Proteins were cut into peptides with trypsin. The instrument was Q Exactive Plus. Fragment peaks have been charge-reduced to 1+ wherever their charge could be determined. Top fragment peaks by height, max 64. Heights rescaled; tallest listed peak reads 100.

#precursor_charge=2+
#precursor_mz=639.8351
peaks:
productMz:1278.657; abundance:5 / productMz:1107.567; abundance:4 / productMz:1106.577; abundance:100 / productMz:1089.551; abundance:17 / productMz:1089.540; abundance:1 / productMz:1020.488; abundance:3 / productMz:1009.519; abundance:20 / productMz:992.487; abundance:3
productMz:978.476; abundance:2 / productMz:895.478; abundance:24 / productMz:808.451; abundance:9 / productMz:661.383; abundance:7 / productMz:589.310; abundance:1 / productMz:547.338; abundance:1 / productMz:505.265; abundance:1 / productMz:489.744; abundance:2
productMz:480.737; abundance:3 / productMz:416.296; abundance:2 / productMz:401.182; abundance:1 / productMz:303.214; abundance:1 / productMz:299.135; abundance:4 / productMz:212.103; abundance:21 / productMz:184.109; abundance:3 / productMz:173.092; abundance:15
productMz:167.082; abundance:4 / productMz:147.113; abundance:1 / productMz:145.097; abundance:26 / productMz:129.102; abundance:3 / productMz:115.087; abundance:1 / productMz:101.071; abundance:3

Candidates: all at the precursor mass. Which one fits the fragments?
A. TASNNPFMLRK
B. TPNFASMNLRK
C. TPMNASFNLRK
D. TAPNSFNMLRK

The answer is TAPNSFNMLRK, option D.

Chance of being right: 0.99
Identified fragments:
ion	m/z
y1-H2O	129.102
a2	145.097
y1	147.113
b2	173.092
int. PN-CO	184.109
int. PN	212.103
int. PNS	299.135
y2	303.214
y3	416.296
y8²⁺	505.265
y4	547.338
y10²⁺	589.310
y5	661.383
y6	808.451
y7	895.478
y8-NH3	992.487
y8	1009.519
y9-NH3	1089.551
y9	1106.577
parent	1278.657